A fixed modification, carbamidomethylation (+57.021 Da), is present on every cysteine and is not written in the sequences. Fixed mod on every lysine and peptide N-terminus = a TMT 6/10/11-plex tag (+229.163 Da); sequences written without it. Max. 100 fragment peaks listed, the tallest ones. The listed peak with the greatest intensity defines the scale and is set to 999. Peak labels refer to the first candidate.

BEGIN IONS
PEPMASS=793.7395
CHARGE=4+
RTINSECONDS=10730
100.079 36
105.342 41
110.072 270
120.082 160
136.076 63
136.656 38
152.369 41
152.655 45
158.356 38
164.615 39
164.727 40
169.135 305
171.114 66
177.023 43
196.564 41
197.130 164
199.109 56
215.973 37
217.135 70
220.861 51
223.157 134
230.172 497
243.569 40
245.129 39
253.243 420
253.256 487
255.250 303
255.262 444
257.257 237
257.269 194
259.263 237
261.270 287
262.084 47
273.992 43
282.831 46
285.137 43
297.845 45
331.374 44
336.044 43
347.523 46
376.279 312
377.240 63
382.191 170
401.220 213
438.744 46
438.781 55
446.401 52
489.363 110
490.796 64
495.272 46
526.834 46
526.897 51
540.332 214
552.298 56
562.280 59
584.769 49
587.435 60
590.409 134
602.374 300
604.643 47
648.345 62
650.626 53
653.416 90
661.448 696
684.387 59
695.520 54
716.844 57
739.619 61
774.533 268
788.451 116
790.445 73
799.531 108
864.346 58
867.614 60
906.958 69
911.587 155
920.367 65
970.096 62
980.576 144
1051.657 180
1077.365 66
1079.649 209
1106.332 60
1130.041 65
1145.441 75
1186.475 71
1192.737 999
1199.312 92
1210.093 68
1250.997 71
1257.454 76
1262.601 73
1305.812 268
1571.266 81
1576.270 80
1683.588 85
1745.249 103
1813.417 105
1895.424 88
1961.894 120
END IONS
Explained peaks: 110.072 = immonium H | 120.082 = immonium F | 136.076 = immonium Y | 230.172 = cleaved tag | 376.279 = y(1)+ | 382.191 = int PFH | 401.220 = int PVFG | 489.363 = y(2)+ | 490.796 = b(4)++ | 495.272 = int PFHI | 540.332 = b(5)++ | 587.435 = b(1)+ | 590.409 = y(3)+ | 653.416 = b(7)++ | 661.448 = y(4)+ | 774.533 = y(5)+ | 911.587 = y(6)+ | 980.576 = b(4)+ | 1051.657 = a(5)+ | 1079.649 = b(5)+ | 1192.737 = b(6)+ | 1305.812 = b(7)+
Candidate: KYETVILPVFGIPTPFHIATIK
Reliability: 99%
Formula: C146[13C]12H250N29[15N]3O35
Error: +6.6 ppm
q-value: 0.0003
Protein's organism: Mytilus galloprovincialis
Observed mass: 3170.929 Da
Residues whose order the peaks leave open: Y2-T4, P8-F16

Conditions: The origin of the sample is Mytilus galloprovincialis. Sample details: material: oocytes; multiplexed conditions: seawater control, DMSO 1.5 M, ethylene glycol 1.5 M, each cryoprotectant with flash freezing or monitored slow freezing; fraction: 8. Proteolysis: trypsin. The instrument in this experiment was LTQ Orbitrap Elite.